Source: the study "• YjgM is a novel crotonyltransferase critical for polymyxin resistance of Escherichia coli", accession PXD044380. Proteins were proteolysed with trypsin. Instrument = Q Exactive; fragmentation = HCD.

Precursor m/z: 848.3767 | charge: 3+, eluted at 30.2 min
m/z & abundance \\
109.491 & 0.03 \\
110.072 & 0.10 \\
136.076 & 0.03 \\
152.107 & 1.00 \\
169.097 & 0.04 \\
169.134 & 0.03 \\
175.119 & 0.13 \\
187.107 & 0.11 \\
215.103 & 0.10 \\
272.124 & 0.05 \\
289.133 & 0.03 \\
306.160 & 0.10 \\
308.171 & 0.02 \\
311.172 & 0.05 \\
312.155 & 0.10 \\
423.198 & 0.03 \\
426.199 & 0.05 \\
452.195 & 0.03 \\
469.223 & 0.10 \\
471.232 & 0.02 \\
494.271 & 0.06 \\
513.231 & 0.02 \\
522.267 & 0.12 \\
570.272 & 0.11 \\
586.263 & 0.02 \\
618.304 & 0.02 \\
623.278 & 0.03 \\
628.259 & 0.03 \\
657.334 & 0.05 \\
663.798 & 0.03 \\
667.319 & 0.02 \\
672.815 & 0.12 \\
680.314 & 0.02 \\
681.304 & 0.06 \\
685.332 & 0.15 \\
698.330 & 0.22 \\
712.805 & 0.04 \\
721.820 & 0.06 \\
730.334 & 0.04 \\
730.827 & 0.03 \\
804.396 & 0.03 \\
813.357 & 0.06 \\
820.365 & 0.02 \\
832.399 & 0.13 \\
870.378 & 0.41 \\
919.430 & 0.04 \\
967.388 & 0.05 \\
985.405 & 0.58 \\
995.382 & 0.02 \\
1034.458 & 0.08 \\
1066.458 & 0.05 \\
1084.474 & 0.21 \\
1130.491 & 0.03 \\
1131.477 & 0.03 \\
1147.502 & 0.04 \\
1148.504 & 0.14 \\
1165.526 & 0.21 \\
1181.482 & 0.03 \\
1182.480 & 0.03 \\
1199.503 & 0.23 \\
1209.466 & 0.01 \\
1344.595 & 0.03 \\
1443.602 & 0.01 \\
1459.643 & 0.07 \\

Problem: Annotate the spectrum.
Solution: 110.072 is immonium H, 136.076 is immonium Y, 175.119 is y1, 187.107 is a2, 215.103 is b2, 272.124 is b3, 289.133 is y2-NH3, 306.160 is y2, 308.171 is int(GLH), 311.172 is int(NK[+68.0262]), 312.155 is int(K[+68.0262]D), 423.198 is int(DGLH), 426.199 is int(DNK[+68.0262]), 452.195 is y3-NH3, 469.223 is y3, 471.232 is int(GLHY), 494.271 is a5, 513.231 is int(SDNK[+68.0262]), 522.267 is b5, 570.272 is y4, 657.334 is a6, 667.319 is b6-H2O, 672.815 is b11²⁺, 680.314 is y5-H2O, 681.304 is y5-NH3, 685.332 is b6, 698.330 is y5, 721.820 is b12-NH3²⁺, 730.334 is b12²⁺, 813.357 is y6, 832.399 is b7, 870.378 is y7, 919.430 is b8, 967.388 is y8-H2O, 985.405 is y8, 1034.458 is b9, 1066.458 is y9-H2O, 1084.474 is y9, 1130.491 is b10-H2O, 1131.477 is b10-NH3, 1148.504 is b10, 1181.482 is y10-H2O, 1182.480 is y10-NH3, 1199.503 is y10, 1459.643 is b12

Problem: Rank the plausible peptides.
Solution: VDGLHYFSDNK[+68.0262]DVDGDQTYMR
Estimated probability: 99%
Also possible: n/a

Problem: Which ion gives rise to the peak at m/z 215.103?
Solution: The ion b2 accounts for m/z 215.103: the first 2 residues (VD), charge 1+.